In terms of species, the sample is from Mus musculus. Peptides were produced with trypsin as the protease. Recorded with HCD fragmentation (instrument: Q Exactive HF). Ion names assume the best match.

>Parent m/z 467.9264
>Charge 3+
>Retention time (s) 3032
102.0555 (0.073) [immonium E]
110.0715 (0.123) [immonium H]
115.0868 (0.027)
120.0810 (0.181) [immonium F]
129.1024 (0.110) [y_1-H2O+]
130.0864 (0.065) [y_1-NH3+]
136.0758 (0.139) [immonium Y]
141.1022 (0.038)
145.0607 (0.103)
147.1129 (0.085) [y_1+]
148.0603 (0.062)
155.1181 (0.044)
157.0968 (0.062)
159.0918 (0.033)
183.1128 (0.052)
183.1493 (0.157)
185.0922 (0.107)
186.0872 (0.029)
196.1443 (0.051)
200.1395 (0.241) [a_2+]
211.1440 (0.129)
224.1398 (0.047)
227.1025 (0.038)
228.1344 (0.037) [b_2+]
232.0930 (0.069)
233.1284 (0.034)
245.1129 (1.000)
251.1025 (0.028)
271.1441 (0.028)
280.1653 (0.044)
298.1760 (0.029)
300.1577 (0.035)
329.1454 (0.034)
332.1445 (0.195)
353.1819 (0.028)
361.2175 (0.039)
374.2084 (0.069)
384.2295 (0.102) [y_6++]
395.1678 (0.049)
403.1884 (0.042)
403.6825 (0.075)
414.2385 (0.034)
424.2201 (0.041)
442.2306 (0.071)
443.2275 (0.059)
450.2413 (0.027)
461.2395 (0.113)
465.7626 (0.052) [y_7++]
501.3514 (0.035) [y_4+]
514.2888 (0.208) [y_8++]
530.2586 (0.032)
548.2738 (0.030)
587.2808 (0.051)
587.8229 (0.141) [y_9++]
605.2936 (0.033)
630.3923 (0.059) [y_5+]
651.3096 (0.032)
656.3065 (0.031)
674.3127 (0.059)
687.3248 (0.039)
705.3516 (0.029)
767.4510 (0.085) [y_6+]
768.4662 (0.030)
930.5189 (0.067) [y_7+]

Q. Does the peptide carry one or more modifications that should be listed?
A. Nope.

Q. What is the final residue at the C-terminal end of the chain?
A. K, that is, lysine.

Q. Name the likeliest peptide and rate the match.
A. NIFPYHEVRVK, probability 0.99

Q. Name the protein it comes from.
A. Glycogen debranching enzyme (Agl, F8VPN4), residues 1304 to 1314.

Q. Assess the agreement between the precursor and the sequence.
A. theoretical_mz=467.9261; error=+0.6 ppm.

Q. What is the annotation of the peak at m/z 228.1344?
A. m/z 228.1344 is b_2+: the first 2 residues (NI), charge 1+.

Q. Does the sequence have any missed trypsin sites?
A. 1 (after R9).